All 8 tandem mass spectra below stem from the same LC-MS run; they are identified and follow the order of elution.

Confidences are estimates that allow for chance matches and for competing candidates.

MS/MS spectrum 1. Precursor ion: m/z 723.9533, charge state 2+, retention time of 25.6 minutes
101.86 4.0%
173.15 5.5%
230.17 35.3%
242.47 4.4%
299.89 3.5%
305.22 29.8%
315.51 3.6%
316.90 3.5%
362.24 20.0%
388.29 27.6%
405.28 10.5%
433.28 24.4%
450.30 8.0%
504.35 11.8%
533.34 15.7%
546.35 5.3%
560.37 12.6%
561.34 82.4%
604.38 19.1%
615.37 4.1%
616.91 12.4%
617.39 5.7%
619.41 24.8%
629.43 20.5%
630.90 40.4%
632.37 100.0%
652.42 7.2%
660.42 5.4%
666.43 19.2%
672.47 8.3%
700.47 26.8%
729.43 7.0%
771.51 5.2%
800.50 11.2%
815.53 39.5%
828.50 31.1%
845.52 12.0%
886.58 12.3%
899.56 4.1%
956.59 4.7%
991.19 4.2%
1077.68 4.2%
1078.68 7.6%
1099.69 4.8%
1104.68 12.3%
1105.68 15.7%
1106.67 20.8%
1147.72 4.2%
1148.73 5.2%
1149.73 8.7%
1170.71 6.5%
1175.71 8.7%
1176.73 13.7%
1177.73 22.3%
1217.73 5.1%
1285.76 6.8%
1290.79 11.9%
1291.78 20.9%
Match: (+304.21)-GAQAPVK(+304.21)AP (confidence 0.99)
Elemental formula: C53[13C]14H113N13[15N]4O17
Precursor mass error: +4.8 ppm
Stretches of unproven order: none
Fragment matches:
101.86 4.0% (n/a)
173.15 5.5% (n/a)
230.17 35.3% (n/a)
242.47 4.4% (n/a)
299.89 3.5% (n/a)
305.22 29.8% (cleaved tag)
315.51 3.6% (n/a)
316.90 3.5% (n/a)
362.24 20.0% (b1)
388.29 27.6% (n/a)
405.28 10.5% (a2)
433.28 24.4% (b2)
450.30 8.0% (n/a)
504.35 11.8% (internal K(+304.21)A)
533.34 15.7% (a3)
546.35 5.3% (n/a)
560.37 12.6% (n/a)
561.34 82.4% (b3)
604.38 19.1% (a4)
615.37 4.1% (n/a)
616.91 12.4% (n/a)
617.39 5.7% (n/a)
619.41 24.8% (y3)
629.43 20.5% (internal PVK(+304.21))
630.90 40.4% (b7++)
632.37 100.0% (b4)
652.42 7.2% (n/a)
660.42 5.4% (n/a)
666.43 19.2% (b8++)
672.47 8.3% (n/a)
700.47 26.8% (y4-H2O)
729.43 7.0% (b5)
771.51 5.2% (n/a)
800.50 11.2% (a6)
815.53 39.5% (y5)
828.50 31.1% (b6)
845.52 12.0% (n/a)
886.58 12.3% (y6)
899.56 4.1% (n/a)
956.59 4.7% (n/a)
991.19 4.2% (n/a)
1077.68 4.2% (n/a)
1078.68 7.6% (n/a)
1099.69 4.8% (n/a)
1104.68 12.3% (n/a)
1105.68 15.7% (n/a)
1106.67 20.8% (n/a)
1147.72 4.2% (n/a)
1148.73 5.2% (n/a)
1149.73 8.7% (n/a)
1170.71 6.5% (n/a)
1175.71 8.7% (n/a)
1176.73 13.7% (n/a)
1177.73 22.3% (n/a)
1217.73 5.1% (n/a)
1285.76 6.8% (n/a)
1290.79 11.9% (n/a)
1291.78 20.9% (n/a)

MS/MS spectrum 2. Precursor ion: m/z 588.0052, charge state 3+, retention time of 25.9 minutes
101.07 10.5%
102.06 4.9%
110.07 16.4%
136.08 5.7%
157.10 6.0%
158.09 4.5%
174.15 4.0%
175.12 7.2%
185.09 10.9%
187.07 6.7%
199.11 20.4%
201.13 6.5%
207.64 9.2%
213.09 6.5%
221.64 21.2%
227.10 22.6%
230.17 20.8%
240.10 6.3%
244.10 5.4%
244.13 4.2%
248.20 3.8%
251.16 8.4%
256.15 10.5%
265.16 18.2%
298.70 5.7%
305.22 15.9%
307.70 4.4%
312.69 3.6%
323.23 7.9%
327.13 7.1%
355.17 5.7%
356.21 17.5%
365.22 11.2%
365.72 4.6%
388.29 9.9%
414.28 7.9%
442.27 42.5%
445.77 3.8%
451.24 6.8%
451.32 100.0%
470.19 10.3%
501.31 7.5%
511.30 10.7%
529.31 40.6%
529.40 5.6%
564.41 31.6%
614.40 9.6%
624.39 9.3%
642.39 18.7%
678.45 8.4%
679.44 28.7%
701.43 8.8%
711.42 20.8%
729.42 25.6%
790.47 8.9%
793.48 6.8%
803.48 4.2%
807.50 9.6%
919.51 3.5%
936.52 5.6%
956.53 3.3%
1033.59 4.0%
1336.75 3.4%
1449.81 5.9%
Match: (+304.21)-HSLSPEQDIK(+304.21) (confidence 0.99)
Elemental formula: C65[13C]14H130N16[15N]4O24
Precursor mass error: +1.1 ppm
Stretches of unproven order: P5-E6
Fragment matches:
101.07 10.5% (imm. Q)
102.06 4.9% (imm. E)
110.07 16.4% (imm. H)
136.08 5.7% (n/a)
157.10 6.0% (internal SP-CO)
158.09 4.5% (n/a)
174.15 4.0% (n/a)
175.12 7.2% (n/a)
185.09 10.9% (internal SP)
187.07 6.7% (n/a)
199.11 20.4% (internal PE-CO)
201.13 6.5% (internal SL)
207.64 9.2% (n/a)
213.09 6.5% (n/a)
221.64 21.2% (b1++)
227.10 22.6% (internal PE)
230.17 20.8% (n/a)
240.10 6.3% (n/a)
244.10 5.4% (internal QD)
244.13 4.2% (n/a)
248.20 3.8% (n/a)
251.16 8.4% (n/a)
256.15 10.5% (b2-H2O++)
265.16 18.2% (b2++)
298.70 5.7% (n/a)
305.22 15.9% (cleaved tag)
307.70 4.4% (n/a)
312.69 3.6% (b3-H2O++)
323.23 7.9% (n/a)
327.13 7.1% (n/a)
355.17 5.7% (internal PEQ)
356.21 17.5% (b4-H2O++)
365.22 11.2% (b4++)
365.72 4.6% (n/a)
388.29 9.9% (n/a)
414.28 7.9% (a1)
442.27 42.5% (b1)
445.77 3.8% (n/a)
451.24 6.8% (n/a)
451.32 100.0% (y1)
470.19 10.3% (internal PEQD)
501.31 7.5% (a2)
511.30 10.7% (b2-H2O)
529.31 40.6% (b2)
529.40 5.6% (n/a)
564.41 31.6% (y2)
614.40 9.6% (a3)
624.39 9.3% (b3-H2O)
642.39 18.7% (b3)
678.45 8.4% (n/a)
679.44 28.7% (y3)
701.43 8.8% (a4)
711.42 20.8% (b4-H2O)
729.42 25.6% (b4)
790.47 8.9% (y4-NH3)
793.48 6.8% (n/a)
803.48 4.2% (n/a)
807.50 9.6% (y4)
919.51 3.5% (y5-NH3)
936.52 5.6% (n/a)
956.53 3.3% (n/a)
1033.59 4.0% (y6)
1336.75 3.4% (n/a)
1449.81 5.9% (n/a)

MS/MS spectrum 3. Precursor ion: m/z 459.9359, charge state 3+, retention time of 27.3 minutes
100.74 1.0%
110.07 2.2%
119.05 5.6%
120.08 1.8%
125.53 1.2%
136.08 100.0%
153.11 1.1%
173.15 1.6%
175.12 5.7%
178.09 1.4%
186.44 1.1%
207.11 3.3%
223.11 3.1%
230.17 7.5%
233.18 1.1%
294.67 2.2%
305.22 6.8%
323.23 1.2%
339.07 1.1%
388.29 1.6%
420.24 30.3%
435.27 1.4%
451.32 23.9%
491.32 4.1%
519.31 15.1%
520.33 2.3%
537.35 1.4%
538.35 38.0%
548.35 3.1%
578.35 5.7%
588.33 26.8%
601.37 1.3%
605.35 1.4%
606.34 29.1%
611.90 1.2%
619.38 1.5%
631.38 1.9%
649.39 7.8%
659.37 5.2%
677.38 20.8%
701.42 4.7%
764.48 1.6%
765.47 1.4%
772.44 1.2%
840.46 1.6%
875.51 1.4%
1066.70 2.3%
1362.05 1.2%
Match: (+304.21)-DVSAYSK(+304.21) (confidence 0.99)
Elemental formula: C49[13C]14H102N10[15N]4O19
Precursor mass error: +4.5 ppm
Stretches of unproven order: none
Fragment matches:
100.74 1.0% (n/a)
110.07 2.2% (n/a)
119.05 5.6% (n/a)
120.08 1.8% (n/a)
125.53 1.2% (n/a)
136.08 100.0% (imm. Y)
153.11 1.1% (n/a)
173.15 1.6% (n/a)
175.12 5.7% (n/a)
178.09 1.4% (n/a)
186.44 1.1% (n/a)
207.11 3.3% (n/a)
223.11 3.1% (n/a)
230.17 7.5% (n/a)
233.18 1.1% (n/a)
294.67 2.2% (n/a)
305.22 6.8% (cleaved tag)
323.23 1.2% (n/a)
339.07 1.1% (n/a)
388.29 1.6% (n/a)
420.24 30.3% (b1)
435.27 1.4% (n/a)
451.32 23.9% (y1)
491.32 4.1% (a2)
519.31 15.1% (b2)
520.33 2.3% (n/a)
537.35 1.4% (n/a)
538.35 38.0% (y2)
548.35 3.1% (n/a)
578.35 5.7% (a3)
588.33 26.8% (b3-H2O)
601.37 1.3% (n/a)
605.35 1.4% (n/a)
606.34 29.1% (b3)
611.90 1.2% (n/a)
619.38 1.5% (n/a)
631.38 1.9% (n/a)
649.39 7.8% (a4)
659.37 5.2% (b4-H2O)
677.38 20.8% (b4)
701.42 4.7% (y3)
764.48 1.6% (n/a)
765.47 1.4% (n/a)
772.44 1.2% (n/a)
840.46 1.6% (n/a)
875.51 1.4% (n/a)
1066.70 2.3% (n/a)
1362.05 1.2% (n/a)

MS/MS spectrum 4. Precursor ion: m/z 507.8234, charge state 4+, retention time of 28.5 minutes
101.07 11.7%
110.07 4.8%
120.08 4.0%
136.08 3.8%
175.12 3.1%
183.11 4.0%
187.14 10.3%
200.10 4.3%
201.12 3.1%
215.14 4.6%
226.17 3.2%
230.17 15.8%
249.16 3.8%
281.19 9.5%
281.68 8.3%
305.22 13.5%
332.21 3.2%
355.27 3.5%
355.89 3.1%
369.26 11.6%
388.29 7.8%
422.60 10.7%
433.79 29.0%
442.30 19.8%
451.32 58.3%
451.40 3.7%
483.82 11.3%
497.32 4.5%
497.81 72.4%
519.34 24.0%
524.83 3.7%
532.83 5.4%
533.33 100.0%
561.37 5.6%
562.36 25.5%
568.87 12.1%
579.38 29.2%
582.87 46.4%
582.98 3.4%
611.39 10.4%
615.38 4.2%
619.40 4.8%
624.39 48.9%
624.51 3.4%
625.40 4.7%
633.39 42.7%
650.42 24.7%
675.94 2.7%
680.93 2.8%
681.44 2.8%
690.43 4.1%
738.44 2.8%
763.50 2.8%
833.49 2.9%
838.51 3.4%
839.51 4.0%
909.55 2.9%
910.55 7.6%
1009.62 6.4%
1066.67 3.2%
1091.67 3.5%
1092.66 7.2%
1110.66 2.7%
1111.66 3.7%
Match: (+304.21)-K(+304.21)EQAVTLAQK(+304.21) (confidence 0.99)
Elemental formula: C72[13C]21H161N17[15N]6O25
Precursor mass error: +4.2 ppm
Stretches of unproven order: none
Fragment matches:
101.07 11.7% (imm. Q)
110.07 4.8% (n/a)
120.08 4.0% (n/a)
136.08 3.8% (n/a)
175.12 3.1% (n/a)
183.11 4.0% (internal VT-H2O)
187.14 10.3% (internal TL-CO)
200.10 4.3% (internal QA)
201.12 3.1% (internal VT)
215.14 4.6% (internal TL)
226.17 3.2% (y1++)
230.17 15.8% (n/a)
249.16 3.8% (n/a)
281.19 9.5% (n/a)
281.68 8.3% (y2-NH3++)
305.22 13.5% (cleaved tag)
332.21 3.2% (n/a)
355.27 3.5% (n/a)
355.89 3.1% (n/a)
369.26 11.6% (b1++)
388.29 7.8% (n/a)
422.60 10.7% (n/a)
433.79 29.0% (b2++)
442.30 19.8% (n/a)
451.32 58.3% (y1)
451.40 3.7% (n/a)
483.82 11.3% (n/a)
497.32 4.5% (n/a)
497.81 72.4% (b3++)
519.34 24.0% (n/a)
524.83 3.7% (n/a)
532.83 5.4% (n/a)
533.33 100.0% (b4++)
561.37 5.6% (y2-H2O)
562.36 25.5% (y2-NH3)
568.87 12.1% (n/a)
579.38 29.2% (y2)
582.87 46.4% (b5++)
582.98 3.4% (n/a)
611.39 10.4% (n/a)
615.38 4.2% (n/a)
619.40 4.8% (n/a)
624.39 48.9% (b6-H2O++)
624.51 3.4% (n/a)
625.40 4.7% (n/a)
633.39 42.7% (b6++)
650.42 24.7% (y3)
675.94 2.7% (n/a)
680.93 2.8% (b7-H2O++)
681.44 2.8% (b7-H2O++ M+1)
690.43 4.1% (n/a)
738.44 2.8% (n/a)
763.50 2.8% (y4)
833.49 2.9% (n/a)
838.51 3.4% (n/a)
839.51 4.0% (n/a)
909.55 2.9% (n/a)
910.55 7.6% (n/a)
1009.62 6.4% (n/a)
1066.67 3.2% (n/a)
1091.67 3.5% (n/a)
1092.66 7.2% (n/a)
1110.66 2.7% (n/a)
1111.66 3.7% (n/a)

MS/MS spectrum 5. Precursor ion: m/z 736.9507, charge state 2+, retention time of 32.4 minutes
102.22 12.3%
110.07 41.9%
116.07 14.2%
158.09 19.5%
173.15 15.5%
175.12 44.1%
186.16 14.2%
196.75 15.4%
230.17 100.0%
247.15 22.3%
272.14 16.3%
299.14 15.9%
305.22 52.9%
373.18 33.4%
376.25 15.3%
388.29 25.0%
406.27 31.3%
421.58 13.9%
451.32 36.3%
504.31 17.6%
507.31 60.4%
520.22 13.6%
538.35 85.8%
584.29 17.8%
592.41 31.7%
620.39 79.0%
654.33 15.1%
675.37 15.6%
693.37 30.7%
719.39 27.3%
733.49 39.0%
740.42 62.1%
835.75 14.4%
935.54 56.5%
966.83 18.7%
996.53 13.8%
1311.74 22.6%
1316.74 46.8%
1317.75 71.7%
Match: (+304.21)-TTLISDSK(+304.21) (confidence 0.99)
Elemental formula: C52[13C]14H115N11[15N]4O21
Precursor mass error: +8.5 ppm
Stretches of unproven order: S5-D6
Fragment matches:
102.22 12.3% (n/a)
110.07 41.9% (n/a)
116.07 14.2% (n/a)
158.09 19.5% (n/a)
173.15 15.5% (n/a)
175.12 44.1% (n/a)
186.16 14.2% (n/a)
196.75 15.4% (n/a)
230.17 100.0% (n/a)
247.15 22.3% (n/a)
272.14 16.3% (n/a)
299.14 15.9% (n/a)
305.22 52.9% (cleaved tag)
373.18 33.4% (n/a)
376.25 15.3% (n/a)
388.29 25.0% (n/a)
406.27 31.3% (b1)
421.58 13.9% (n/a)
451.32 36.3% (y1)
504.31 17.6% (n/a)
507.31 60.4% (b2)
520.22 13.6% (n/a)
538.35 85.8% (y2)
584.29 17.8% (n/a)
592.41 31.7% (a3)
620.39 79.0% (b3)
654.33 15.1% (n/a)
675.37 15.6% (n/a)
693.37 30.7% (n/a)
719.39 27.3% (n/a)
733.49 39.0% (b4)
740.42 62.1% (y4)
835.75 14.4% (n/a)
935.54 56.5% (b6)
966.83 18.7% (n/a)
996.53 13.8% (n/a)
1311.74 22.6% (n/a)
1316.74 46.8% (n/a)
1317.75 71.7% (n/a)

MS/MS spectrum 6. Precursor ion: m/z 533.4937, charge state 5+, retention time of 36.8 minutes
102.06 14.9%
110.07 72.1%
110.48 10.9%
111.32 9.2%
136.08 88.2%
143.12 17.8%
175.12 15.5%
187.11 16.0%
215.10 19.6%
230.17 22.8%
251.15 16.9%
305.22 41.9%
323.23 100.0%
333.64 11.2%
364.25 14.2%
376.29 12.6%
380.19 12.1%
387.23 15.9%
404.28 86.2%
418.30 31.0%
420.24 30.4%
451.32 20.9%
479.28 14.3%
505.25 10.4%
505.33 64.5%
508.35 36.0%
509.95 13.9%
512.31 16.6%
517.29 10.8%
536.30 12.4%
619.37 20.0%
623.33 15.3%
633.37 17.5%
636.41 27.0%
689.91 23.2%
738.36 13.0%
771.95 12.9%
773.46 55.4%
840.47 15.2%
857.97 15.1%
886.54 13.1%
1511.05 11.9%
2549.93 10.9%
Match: (+304.21)-VDSSSGLGDYLELHIHQGK(+304.21) (confidence 0.99)
Elemental formula: C105[13C]14H189N27[15N]4O37
Precursor mass error: +4.1 ppm
Stretches of unproven order: D2-Y10, E12-L13
Fragment matches:
102.06 14.9% (imm. E)
110.07 72.1% (imm. H)
110.48 10.9% (n/a)
111.32 9.2% (n/a)
136.08 88.2% (imm. Y)
143.12 17.8% (n/a)
175.12 15.5% (n/a)
187.11 16.0% (n/a)
215.10 19.6% (n/a)
230.17 22.8% (n/a)
251.15 16.9% (internal LH)
305.22 41.9% (cleaved tag)
323.23 100.0% (n/a)
333.64 11.2% (n/a)
364.25 14.2% (n/a)
376.29 12.6% (a1)
380.19 12.1% (internal ELH)
387.23 15.9% (y4++)
404.28 86.2% (b1)
418.30 31.0% (n/a)
420.24 30.4% (n/a)
451.32 20.9% (y1)
479.28 14.3% (n/a)
505.25 10.4% (n/a)
505.33 64.5% (n/a)
508.35 36.0% (y2)
509.95 13.9% (n/a)
512.31 16.6% (y6++)
517.29 10.8% (n/a)
536.30 12.4% (n/a)
619.37 20.0% (y3-NH3)
623.33 15.3% (n/a)
633.37 17.5% (y8++)
636.41 27.0% (y3)
689.91 23.2% (y9++)
738.36 13.0% (n/a)
771.95 12.9% (n/a)
773.46 55.4% (y4)
840.47 15.2% (n/a)
857.97 15.1% (n/a)
886.54 13.1% (y5)
1511.05 11.9% (n/a)
2549.93 10.9% (n/a)

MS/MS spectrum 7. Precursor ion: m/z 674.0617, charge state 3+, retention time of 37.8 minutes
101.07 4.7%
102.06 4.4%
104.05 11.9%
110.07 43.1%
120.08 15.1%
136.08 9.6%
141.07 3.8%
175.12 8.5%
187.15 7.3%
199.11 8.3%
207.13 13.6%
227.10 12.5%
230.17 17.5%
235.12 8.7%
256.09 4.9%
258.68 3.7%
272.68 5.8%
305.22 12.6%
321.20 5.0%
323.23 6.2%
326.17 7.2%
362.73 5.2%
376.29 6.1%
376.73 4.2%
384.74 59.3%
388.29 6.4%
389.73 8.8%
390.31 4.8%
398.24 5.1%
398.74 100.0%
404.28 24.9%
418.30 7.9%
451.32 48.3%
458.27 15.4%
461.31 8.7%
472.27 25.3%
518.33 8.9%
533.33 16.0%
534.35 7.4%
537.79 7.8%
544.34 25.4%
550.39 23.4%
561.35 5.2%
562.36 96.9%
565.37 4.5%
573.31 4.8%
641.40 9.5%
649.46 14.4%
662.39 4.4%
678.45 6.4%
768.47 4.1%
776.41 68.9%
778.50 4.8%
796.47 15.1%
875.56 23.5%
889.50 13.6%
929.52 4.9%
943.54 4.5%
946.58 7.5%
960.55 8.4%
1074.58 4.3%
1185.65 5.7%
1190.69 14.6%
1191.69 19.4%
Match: (+304.21)-VGTPHFMAPEVVK(+304.21) (confidence 0.99)
Elemental formula: C81[13C]14H152N18[15N]4O23S
Precursor mass error: +7.9 ppm
Stretches of unproven order: P4-H5
Fragment matches:
101.07 4.7% (n/a)
102.06 4.4% (imm. E)
104.05 11.9% (imm. M)
110.07 43.1% (imm. H)
120.08 15.1% (imm. F)
136.08 9.6% (n/a)
141.07 3.8% (n/a)
175.12 8.5% (n/a)
187.15 7.3% (n/a)
199.11 8.3% (internal TP)
207.13 13.6% (internal PH-CO)
227.10 12.5% (internal PE)
230.17 17.5% (n/a)
235.12 8.7% (internal PH)
256.09 4.9% (n/a)
258.68 3.7% (n/a)
272.68 5.8% (n/a)
305.22 12.6% (cleaved tag)
321.20 5.0% (n/a)
323.23 6.2% (n/a)
326.17 7.2% (internal PEV)
362.73 5.2% (n/a)
376.29 6.1% (a1)
376.73 4.2% (n/a)
384.74 59.3% (n/a)
388.29 6.4% (n/a)
389.73 8.8% (b5-H2O++)
390.31 4.8% (n/a)
398.24 5.1% (n/a)
398.74 100.0% (b5++)
404.28 24.9% (b1)
418.30 7.9% (n/a)
451.32 48.3% (y1)
458.27 15.4% (n/a)
461.31 8.7% (b2)
472.27 25.3% (b6++)
518.33 8.9% (n/a)
533.33 16.0% (n/a)
534.35 7.4% (n/a)
537.79 7.8% (b7++)
544.34 25.4% (b3-H2O)
550.39 23.4% (y2)
561.35 5.2% (n/a)
562.36 96.9% (b3)
565.37 4.5% (n/a)
573.31 4.8% (b8++)
641.40 9.5% (b4-H2O)
649.46 14.4% (y3)
662.39 4.4% (n/a)
678.45 6.4% (n/a)
768.47 4.1% (a5)
776.41 68.9% (n/a)
778.50 4.8% (y4)
796.47 15.1% (b5)
875.56 23.5% (y5)
889.50 13.6% (n/a)
929.52 4.9% (n/a)
943.54 4.5% (b6)
946.58 7.5% (n/a)
960.55 8.4% (n/a)
1074.58 4.3% (b7)
1185.65 5.7% (n/a)
1190.69 14.6% (n/a)
1191.69 19.4% (n/a)

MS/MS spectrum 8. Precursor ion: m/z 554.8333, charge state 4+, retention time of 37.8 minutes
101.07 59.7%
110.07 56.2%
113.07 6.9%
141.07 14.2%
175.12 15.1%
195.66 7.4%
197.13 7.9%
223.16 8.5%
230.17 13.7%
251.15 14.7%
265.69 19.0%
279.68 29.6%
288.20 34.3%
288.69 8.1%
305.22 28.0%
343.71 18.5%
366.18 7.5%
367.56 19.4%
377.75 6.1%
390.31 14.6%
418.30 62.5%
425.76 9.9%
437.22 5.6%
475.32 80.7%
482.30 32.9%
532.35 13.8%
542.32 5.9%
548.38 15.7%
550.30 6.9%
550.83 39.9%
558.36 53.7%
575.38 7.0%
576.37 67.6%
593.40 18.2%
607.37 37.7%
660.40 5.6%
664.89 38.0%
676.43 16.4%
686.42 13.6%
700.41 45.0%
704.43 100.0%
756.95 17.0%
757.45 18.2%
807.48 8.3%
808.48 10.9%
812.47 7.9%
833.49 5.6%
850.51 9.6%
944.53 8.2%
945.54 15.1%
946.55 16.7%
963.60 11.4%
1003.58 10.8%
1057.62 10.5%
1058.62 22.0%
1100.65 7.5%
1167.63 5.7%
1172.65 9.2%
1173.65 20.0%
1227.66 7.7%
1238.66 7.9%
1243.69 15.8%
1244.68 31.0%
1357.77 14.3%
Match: (+304.21)-LGTQLADLHLENK(+304.21)R (confidence 0.99)
Elemental formula: C85[13C]14H168N24[15N]4O28
Precursor mass error: +4.8 ppm
Stretches of unproven order: E11-K13
Fragment matches:
101.07 59.7% (imm. Q)
110.07 56.2% (imm. H)
113.07 6.9% (n/a)
141.07 14.2% (n/a)
175.12 15.1% (y1)
195.66 7.4% (n/a)
197.13 7.9% (n/a)
223.16 8.5% (internal LH-CO)
230.17 13.7% (n/a)
251.15 14.7% (internal LH)
265.69 19.0% (n/a)
279.68 29.6% (n/a)
288.20 34.3% (n/a)
288.69 8.1% (n/a)
305.22 28.0% (cleaved tag)
343.71 18.5% (n/a)
366.18 7.5% (internal DLH)
367.56 19.4% (y6+++)
377.75 6.1% (n/a)
390.31 14.6% (a1)
418.30 62.5% (b1)
425.76 9.9% (y4++)
437.22 5.6% (internal ADLH)
475.32 80.7% (b2)
482.30 32.9% (y5++)
532.35 13.8% (n/a)
542.32 5.9% (y6-NH3++)
548.38 15.7% (a3)
550.30 6.9% (n/a)
550.83 39.9% (y6++)
558.36 53.7% (b3-H2O)
575.38 7.0% (n/a)
576.37 67.6% (b3)
593.40 18.2% (n/a)
607.37 37.7% (y7++)
660.40 5.6% (n/a)
664.89 38.0% (y8++)
676.43 16.4% (a4)
686.42 13.6% (b4-H2O)
700.41 45.0% (y9++)
704.43 100.0% (b4)
756.95 17.0% (y10++)
757.45 18.2% (y10++ M+1)
807.48 8.3% (n/a)
808.48 10.9% (n/a)
812.47 7.9% (y11-NH3++)
833.49 5.6% (y4-NH3)
850.51 9.6% (y4)
944.53 8.2% (n/a)
945.54 15.1% (n/a)
946.55 16.7% (n/a)
963.60 11.4% (y5)
1003.58 10.8% (b7)
1057.62 10.5% (n/a)
1058.62 22.0% (n/a)
1100.65 7.5% (y6)
1167.63 5.7% (n/a)
1172.65 9.2% (n/a)
1173.65 20.0% (n/a)
1227.66 7.7% (n/a)
1238.66 7.9% (n/a)
1243.69 15.8% (n/a)
1244.68 31.0% (n/a)
1357.77 14.3% (n/a)

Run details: The origin of the sample is Mus musculus. Medial prefrontal cortex lysed in SDS buffer with protease inhibitors, reduced with DTT, alkylated with iodoacetamide, acetone precipitated, digested, TMT labelled; LC-MS/MS on Orbitrap Fusion Lumos. Conditions of this sample: material: medial prefrontal cortex. The peptides result from digestion with trypsin. Measurements were performed with Orbitrap Fusion Lumos as the instrument.